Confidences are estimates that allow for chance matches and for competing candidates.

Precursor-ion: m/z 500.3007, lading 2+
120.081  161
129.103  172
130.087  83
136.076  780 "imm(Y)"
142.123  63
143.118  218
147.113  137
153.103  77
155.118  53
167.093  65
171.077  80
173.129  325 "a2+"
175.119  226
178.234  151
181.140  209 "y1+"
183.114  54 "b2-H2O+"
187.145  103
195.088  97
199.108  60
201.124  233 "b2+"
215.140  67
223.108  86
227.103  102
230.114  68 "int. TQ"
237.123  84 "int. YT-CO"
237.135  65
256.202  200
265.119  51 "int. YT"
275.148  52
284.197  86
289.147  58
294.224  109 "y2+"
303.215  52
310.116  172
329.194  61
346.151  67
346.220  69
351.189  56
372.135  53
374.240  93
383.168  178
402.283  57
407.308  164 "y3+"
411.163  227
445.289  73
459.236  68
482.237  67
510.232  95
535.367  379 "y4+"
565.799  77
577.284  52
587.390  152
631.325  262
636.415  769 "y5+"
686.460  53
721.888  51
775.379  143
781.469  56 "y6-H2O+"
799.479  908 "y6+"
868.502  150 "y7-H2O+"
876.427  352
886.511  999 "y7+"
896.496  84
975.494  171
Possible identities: {"LSYTQLLR(+6)": "99%"}
Mods: a heavy SILAC label on R8
Molecular formula: C39[13C]6H76N12O13
Theoretical neutral mass: 998.5856 Da
Precursor mass error: +1.2 ppm
Explained intensity: 50%
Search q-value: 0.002
From protein: Plectin (PLEC, Q15149)
Position in protein: 3992-3999
Protein's organism: Homo sapiens
Measured neutral mass: 998.587 Da
Order not shown by the fragments: none

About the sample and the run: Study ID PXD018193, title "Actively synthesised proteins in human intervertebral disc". Origin (species): Homo sapiens. Recorded for this sample: material: nucleus pulposus; clinical group: adolescent idiopathic scoliosis (young, non-degenerated); treatment: ex vivo explant culture with heavy arginine and lysine in hypoxia (1% oxygen); time: 7 days; medium: arginine- and lysine-free alpha-MEM with 10% dialysed FBS, Arg6 and Lys4. The peptides result from digestion with trypsin. Fragmentation: HCD; instrument: Orbitrap Fusion Lumos.